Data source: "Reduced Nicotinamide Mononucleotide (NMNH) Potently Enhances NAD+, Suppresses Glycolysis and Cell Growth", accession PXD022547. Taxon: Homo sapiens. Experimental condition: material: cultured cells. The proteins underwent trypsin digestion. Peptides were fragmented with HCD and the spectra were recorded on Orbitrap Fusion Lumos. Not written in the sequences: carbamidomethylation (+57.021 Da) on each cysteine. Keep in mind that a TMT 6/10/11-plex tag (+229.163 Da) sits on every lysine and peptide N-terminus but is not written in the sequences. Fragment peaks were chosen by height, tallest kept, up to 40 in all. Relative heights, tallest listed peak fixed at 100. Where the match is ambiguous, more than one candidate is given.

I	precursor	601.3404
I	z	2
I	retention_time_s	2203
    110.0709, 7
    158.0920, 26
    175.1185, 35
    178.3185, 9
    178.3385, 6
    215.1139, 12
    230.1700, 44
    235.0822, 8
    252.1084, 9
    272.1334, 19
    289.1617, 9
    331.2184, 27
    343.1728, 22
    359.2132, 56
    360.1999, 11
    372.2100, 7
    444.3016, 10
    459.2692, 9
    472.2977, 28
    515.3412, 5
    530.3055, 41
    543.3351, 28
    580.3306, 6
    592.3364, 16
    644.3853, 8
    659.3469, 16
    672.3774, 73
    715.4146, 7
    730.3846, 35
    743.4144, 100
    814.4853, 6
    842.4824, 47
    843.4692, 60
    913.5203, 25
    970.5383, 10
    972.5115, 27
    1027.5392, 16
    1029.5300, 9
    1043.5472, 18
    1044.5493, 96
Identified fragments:
175.1185: y1+
289.1617: y3+
360.1999: y4+
459.2692: y5+
530.3055: y6+
659.3469: y7+
730.3846: y8+
843.4692: y9+
359.2132: b1+
472.2977: b2+
543.3351: b3+
672.3774: b4+
743.4144: b5+
842.4824: b6+
913.5203: b7+
970.5383: b8+
158.0920: y1-NH3+
215.1139: y2-NH3+
272.1334: y3-NH3+
343.1728: y4-NH3+
331.2184: a1+
444.3016: a2+
515.3412: a3+
644.3853: a4+
715.4146: a5+
814.4853: a6+
592.3364: p-H2O++
230.1700: intact tag
Putative peptide: ELAEAVAGGR
How sure: 0.99
Chemical formula: C48[13C]4H89N14[15N]O17
Precursor mass error: -0.2 ppm
Matched intensity: 78%
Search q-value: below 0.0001
Source protein: SUMO-activating enzyme subunit 2 (UBA2, Q9UBT2)
Residues: 10-19
Observed mass: 1200.666 Da